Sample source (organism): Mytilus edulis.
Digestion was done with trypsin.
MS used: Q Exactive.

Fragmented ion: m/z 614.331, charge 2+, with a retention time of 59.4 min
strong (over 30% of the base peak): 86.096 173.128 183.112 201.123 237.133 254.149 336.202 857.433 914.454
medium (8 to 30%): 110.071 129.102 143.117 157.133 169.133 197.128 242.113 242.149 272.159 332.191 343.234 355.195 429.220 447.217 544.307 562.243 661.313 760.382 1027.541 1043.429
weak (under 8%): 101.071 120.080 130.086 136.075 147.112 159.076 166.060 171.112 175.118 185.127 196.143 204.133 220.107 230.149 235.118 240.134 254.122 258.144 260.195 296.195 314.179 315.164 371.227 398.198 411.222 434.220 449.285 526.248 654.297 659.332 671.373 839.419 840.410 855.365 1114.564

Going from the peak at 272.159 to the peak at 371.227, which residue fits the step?
A gap of 99.068 fits valine (V), residue mass 99.068.

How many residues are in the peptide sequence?
12 amino acid residues.

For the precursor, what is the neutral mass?
Mass (neutral) 1226.647 Da, computed as (m/z − 1.00728) × 2.

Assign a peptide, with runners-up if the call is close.
ISAVPVVDDQGK, 99%

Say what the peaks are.
86.096 → imm. L/I
101.071 → imm. Q
129.102 → y1-H2O
130.086 → y1-NH3
143.117 → int. AV-CO
147.112 → y1
159.076 → int. SA
169.133 → int. VP-CO
171.112 → int. AV
173.128 → a2
183.112 → b2-H2O
197.128 → int. VP
201.123 → b2
204.133 → y2
240.134 → int. SAV-H2O
254.149 → b3-H2O
258.144 → int. SAV
272.159 → b3
296.195 → int. VPV
314.179 → y3-H2O
315.164 → y3-NH3
332.191 → y3
343.234 → a4
355.195 → int. SAVP
371.227 → b4
411.222 → int. PVVD
429.220 → y8 2+
447.217 → y4
526.248 → int. PVVDD
562.243 → y5
661.313 → y6
760.382 → y7
839.419 → y8-H2O
840.410 → y8-NH3
857.433 → y8
1027.541 → y10
1114.564 → y11

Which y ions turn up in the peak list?
y1, y2, y3, y4, y5, y6, y7, y8, y10 and y11.

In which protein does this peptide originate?
PRKAG (MEDL_5895, A0A8S3Q857), residues 506 to 517.

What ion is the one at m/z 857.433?
m/z 857.433 is identified as y8, representing the last 8 residues (PVVDDQGK), charge 1+.